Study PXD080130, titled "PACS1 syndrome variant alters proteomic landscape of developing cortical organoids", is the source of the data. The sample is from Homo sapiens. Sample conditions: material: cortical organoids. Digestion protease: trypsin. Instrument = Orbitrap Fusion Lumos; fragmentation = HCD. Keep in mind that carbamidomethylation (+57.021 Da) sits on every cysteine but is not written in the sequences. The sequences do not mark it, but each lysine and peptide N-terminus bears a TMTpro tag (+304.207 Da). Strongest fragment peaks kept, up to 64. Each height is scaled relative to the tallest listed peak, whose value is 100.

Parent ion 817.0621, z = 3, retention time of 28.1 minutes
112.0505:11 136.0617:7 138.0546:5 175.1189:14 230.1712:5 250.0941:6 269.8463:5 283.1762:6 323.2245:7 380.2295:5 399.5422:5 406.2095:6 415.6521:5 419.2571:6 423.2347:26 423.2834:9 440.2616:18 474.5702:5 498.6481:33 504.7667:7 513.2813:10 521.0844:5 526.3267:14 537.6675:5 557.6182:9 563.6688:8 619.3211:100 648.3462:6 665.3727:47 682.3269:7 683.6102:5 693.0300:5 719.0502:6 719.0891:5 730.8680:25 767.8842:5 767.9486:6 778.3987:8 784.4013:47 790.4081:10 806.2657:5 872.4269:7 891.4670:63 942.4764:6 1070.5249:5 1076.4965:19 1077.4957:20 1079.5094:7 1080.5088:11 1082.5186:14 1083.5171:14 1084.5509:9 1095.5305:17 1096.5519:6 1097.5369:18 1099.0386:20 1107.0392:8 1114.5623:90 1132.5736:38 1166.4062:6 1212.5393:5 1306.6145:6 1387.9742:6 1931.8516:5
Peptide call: NHAGGQRPDPGS[Phospho]PEGPAPPAR
Conf.: probable, 90%
Not ruled out: none close
Elemental formula: C94[13C]7H159N32[15N]2O35P
Error: +1.0 ppm
Identified fragments:
619.3211,b9(2+)
1114.5623,y12-H3PO4
891.4670,y9
784.4013,p-H3PO4(3+)
665.3727,y7
423.2347,y4-NH3
730.8680,b12-H3PO4(2+)
440.2616,y4
175.1189,y1
513.2813,b7(2+)
504.7667,b7-NH3(2+)
872.4269,b15-H3PO4(2+)
648.3462,y7-NH3
419.2571,b1
1212.5393,y12